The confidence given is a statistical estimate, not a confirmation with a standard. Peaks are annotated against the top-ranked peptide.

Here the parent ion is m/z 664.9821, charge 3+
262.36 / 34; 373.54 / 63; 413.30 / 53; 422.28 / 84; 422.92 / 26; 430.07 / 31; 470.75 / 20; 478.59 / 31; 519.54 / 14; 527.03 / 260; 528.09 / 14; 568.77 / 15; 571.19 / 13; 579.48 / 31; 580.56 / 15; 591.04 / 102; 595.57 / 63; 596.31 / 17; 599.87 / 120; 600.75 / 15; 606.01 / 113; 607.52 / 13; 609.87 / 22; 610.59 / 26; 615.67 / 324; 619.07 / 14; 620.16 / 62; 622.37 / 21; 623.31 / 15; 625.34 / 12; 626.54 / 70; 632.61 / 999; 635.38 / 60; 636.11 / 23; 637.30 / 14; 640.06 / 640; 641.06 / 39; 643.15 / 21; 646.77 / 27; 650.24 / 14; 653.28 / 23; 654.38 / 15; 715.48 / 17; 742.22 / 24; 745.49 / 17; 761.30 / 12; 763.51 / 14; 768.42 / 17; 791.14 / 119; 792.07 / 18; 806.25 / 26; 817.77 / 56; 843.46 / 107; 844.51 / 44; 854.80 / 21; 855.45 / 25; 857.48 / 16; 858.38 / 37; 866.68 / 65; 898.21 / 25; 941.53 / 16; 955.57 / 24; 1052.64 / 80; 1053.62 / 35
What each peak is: 262.36 y2, 858.38 y8, 955.57 y9, 478.59 y9^2+, 1052.64 y10, 527.03 y10^2+, 791.14 y14^2+, 413.30 b3, 866.68 b15^2+, 609.87 y12-H3PO4^2+, 579.48 b5-H3PO4, 843.46 b7-H3PO4, 422.28 b7-H3PO4^2+, 817.77 b15-H3PO4^2+, 632.61 parent-H3PO4^3+, 580.56 b5-H3PO4 isotope, 844.51 b7-H3PO4 isotope, 1053.62 y10 isotope
Likeliest peptide: KRKPS[+79.9663]PS[+79.9663]PPPPTATESR
Match probability: 0.99
Other contenders: none in contention
Molecular formula: C79H135N25O31P2 | Bond coverage: 5 of 16 | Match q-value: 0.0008 | Organism: Mus musculus | Precursor neutral mass: 1991.924 Da | Residues the ladder does not order: K1-K3, P4-S7, P10-E15, S16-R17

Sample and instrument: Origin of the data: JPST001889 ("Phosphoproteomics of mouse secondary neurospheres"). Source organism: Mus musculus. Experimental condition: material: secondary neurospheres (neural stem cells). The proteins were cleaved with trypsin. Measured on LTQ Orbitrap. Expect fragment mass errors of up to 0.5 m/z.